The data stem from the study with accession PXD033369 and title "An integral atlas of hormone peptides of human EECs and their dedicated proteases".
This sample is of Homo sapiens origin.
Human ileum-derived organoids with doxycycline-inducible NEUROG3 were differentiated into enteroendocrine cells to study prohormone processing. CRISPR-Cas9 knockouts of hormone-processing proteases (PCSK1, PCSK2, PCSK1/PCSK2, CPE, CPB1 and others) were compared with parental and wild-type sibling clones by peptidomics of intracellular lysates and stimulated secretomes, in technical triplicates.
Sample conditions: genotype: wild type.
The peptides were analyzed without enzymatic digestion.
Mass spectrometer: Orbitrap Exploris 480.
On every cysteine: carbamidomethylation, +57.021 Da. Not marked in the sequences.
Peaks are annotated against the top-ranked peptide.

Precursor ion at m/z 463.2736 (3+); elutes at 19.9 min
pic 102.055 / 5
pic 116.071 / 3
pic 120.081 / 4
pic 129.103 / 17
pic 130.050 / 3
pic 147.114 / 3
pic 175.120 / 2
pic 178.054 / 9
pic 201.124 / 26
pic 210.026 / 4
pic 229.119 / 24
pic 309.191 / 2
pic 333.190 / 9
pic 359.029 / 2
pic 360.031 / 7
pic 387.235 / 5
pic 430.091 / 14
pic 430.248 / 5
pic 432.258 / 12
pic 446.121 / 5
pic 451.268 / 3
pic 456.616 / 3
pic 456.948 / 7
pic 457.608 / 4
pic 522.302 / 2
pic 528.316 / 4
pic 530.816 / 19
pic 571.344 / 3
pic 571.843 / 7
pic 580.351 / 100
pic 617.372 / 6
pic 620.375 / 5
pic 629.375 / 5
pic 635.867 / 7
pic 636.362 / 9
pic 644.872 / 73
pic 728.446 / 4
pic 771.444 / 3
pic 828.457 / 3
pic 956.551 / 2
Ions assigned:
175.120 y1 +R
333.190 y3 +GT
432.258 y4 +V
617.372 y6 +GK
309.191 y6^2+
530.816 y10^2+
580.351 y11^2+ +V
387.235 y11^3+
644.872 y12^2+ +E
430.248 y12^3+
229.119 b2 +VE
771.444 b7
828.457 b8 +G
956.551 b9 +K
528.316 b10^2+ +V
522.302 y10-NH3^2+
571.344 y11-H2O^2+
571.843 y11-NH3^2+
635.867 y12-H2O^2+
636.362 y12-NH3^2+
201.124 a2
102.055 Imm-E
Call: VEVSRSLGKVGTR (very strong)
Modified residues: none
Molecular formula: C58H106N20O19
Monoisotopic mass: 1386.7943 Da
Mass error: +3.4 ppm
Share of listed intensity explained: 76%
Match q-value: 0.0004
Protein match: Albumin (ALB, P02769)
Taxon: Bos taurus
Order not shown by the fragments: S4-L7, G11-T12